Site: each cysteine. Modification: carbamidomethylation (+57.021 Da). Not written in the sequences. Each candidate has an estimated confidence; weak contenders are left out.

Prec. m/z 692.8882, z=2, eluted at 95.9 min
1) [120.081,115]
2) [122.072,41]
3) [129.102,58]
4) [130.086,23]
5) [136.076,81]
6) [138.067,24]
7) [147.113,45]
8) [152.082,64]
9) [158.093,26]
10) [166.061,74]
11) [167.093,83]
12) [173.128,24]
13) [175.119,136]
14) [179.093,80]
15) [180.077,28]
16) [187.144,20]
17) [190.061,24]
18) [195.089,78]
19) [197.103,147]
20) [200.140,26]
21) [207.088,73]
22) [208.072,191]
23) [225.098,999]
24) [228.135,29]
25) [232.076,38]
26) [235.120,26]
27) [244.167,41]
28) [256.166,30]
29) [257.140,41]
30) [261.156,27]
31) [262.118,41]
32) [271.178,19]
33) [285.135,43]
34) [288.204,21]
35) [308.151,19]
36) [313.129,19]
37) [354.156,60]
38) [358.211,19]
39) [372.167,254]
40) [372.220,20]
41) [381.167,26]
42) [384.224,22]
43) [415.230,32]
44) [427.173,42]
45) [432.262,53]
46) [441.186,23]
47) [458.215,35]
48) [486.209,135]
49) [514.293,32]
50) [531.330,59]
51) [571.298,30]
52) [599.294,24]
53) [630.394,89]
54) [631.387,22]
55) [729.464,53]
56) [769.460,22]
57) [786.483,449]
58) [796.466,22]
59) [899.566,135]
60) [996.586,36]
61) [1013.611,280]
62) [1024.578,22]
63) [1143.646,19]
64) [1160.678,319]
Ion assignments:
| m/z | ion |
|---|---|
| 175.119 | y1 +R |
| 288.204 | y2 +L |
| 531.330 | y5 +VGS |
| 630.394 | y6 +V |
| 729.464 | y7 +V |
| 786.483 | y8 +G |
| 899.566 | y9 +I |
| 1013.611 | y10 +N |
| 1160.678 | y11 +F |
| 225.098 | b2 +SH |
| 372.167 | b3 +F |
| 486.209 | b4 +N |
| 599.294 | b5 +I |
| 158.093 | y1-NH3 |
| 271.178 | y2-NH3 |
| 358.211 | y3-NH3 |
| 415.230 | y4-NH3 |
| 769.460 | y8-NH3 |
| 996.586 | y10-NH3 |
| 1143.646 | y11-NH3 |
| 207.088 | b2-H2O |
| 354.156 | b3-H2O |
| 197.103 | a2 |
| 458.215 | a4 |
| 571.298 | a5 |
| 200.140 | internal NI-CO |
| 228.135 | internal NI |
| 256.166 | internal GVV |
| 257.140 | internal HF-CO |
| 262.118 | internal FN |
| 285.135 | internal HF |
| 384.224 | internal NIGV |
| 120.081 | Imm-F |
Sequence: SHFNIGVVVGSLR (confidence 0.99)
Modified residues: none
Matched intensity: 74%
Backbone bonds with an ion: 9 of 12
Source protein: Chromate reductase (NADPH-dependent FMN reductase) (chrR, B4F0I4)
Location: 2-14
Protein's organism: Proteus mirabilis

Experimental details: The study's record names Candida albicans and Proteus mirabilis HI4320. Experimental condition: strain: HI4320; medium: KBM cell culture medium; treatment: none (unconditioned medium); time: 5 h. Peptides were generated by digestion with trypsin. The mass spectrometer used for acquisition was Q Exactive HF.